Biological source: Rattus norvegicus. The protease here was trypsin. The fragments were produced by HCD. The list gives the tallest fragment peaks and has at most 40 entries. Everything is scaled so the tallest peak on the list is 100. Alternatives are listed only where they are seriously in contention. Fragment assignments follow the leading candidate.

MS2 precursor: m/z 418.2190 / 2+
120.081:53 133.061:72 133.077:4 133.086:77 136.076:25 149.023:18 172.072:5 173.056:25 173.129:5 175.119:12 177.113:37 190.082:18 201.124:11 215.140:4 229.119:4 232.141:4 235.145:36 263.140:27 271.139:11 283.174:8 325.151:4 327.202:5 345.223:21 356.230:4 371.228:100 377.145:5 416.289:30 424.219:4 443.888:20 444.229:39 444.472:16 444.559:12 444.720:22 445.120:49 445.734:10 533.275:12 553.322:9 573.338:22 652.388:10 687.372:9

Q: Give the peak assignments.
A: 133.06: y(1) +N, 190.08: y(2) +G, 263.14: b(2) +VY, 533.28: b(5) +VGN, 172.07: y(2)-H2O, 173.06: y(2)-NH3, 235.15: a(2), 271.14: int VGN, 136.08: imm(Y)

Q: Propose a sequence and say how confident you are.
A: VYVGNLGN
Reliability: confident, 98%

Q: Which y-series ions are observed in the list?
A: y1 and y2.

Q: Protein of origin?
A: Serine/arginine-rich splicing factor 3 (Srsf3, Q0ZFS8), residues 12 to 19; the same sequence is also encoded elsewhere (other genes: 1).